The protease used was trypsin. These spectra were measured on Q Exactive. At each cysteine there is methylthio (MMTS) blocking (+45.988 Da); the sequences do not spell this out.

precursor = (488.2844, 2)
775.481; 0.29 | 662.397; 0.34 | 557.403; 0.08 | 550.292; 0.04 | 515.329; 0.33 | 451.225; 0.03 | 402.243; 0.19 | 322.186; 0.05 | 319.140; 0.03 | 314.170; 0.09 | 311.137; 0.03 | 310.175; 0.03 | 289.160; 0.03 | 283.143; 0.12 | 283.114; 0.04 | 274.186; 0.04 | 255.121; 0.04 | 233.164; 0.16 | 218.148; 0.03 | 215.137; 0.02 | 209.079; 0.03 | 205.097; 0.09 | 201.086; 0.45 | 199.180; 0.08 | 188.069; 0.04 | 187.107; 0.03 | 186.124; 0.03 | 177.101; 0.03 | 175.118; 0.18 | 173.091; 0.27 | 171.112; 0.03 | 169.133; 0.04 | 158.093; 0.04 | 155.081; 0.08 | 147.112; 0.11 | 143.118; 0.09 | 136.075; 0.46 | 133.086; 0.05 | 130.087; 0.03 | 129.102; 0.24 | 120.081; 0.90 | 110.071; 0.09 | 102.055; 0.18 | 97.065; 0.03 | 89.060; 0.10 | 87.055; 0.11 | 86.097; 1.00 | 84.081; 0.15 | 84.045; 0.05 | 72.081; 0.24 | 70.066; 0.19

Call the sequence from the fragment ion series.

The precursor sits at m/z 488.2844 with charge 2+, so the neutral mass is 974.554 Da.

y ions, from the C-terminus, starting at water plus a proton (19.018):
y1 175.118: +156.100 = R
y2 289.160: +114.042 = N
y3 402.243: +113.083 = L/I
y4 515.329: +113.086 = L/I
y5 662.397: +147.068 = F
y6 775.481: +113.084 = L/I
Taking the last y ion from MH+ leaves 200.08 = a gap, perhaps A + E

b series from the N-terminal end, starting value H+ (1.007):
b2 201.086: +200.079 = a gap, perhaps A + E
b3 314.170: +113.084 = L/I

What the steps support is <gap 200.079>LFLLNR; they leave the rest open. Any L could be I.

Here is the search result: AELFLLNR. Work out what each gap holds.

AE weighs 200.080, for the gap of 200.079.
Whole peptide: calculated 974.555 Da, measured 974.554.

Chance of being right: 0.99
Annotated peaks: 84.045 imm. E-H2O, 86.097 imm. L/I, 87.055 imm. N, 102.055 imm. E, 120.081 imm. F, 158.093 y1-NH3, 173.091 a2, 175.118 y1, 201.086 b2, 289.160 y2, 314.170 b3, 402.243 y3, 515.329 y4, 662.397 y5, 775.481 y6